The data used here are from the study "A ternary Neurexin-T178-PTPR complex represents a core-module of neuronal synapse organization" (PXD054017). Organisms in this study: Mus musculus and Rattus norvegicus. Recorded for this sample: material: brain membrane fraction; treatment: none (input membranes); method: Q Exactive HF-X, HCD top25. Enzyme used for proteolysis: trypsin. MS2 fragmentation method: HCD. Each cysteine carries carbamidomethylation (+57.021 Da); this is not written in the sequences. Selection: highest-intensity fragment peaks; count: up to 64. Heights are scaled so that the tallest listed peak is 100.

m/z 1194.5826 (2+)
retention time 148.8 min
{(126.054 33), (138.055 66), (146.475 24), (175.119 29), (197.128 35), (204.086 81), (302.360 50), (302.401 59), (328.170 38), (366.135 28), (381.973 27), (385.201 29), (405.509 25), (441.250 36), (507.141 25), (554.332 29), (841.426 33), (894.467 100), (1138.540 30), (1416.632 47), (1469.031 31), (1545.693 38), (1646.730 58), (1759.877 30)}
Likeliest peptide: STPVMIITEFMEN(+0.98)GSLDSFLR (probable, 90%)
Monoisotopic mass: 2387.1389 Da
Intensity explained: 44%
Bonds covered: 7 of 20
Observed mass: 2387.151 Da
Assigned peaks: 175.119: y1 | 328.170: PVM internal | 385.201: b4 | 441.250: PVMI internal | 554.332: PVMII internal | 894.467: y8 | 1138.540: y10 | 1416.632: y12 | 1545.693: y13 | 1646.730: y14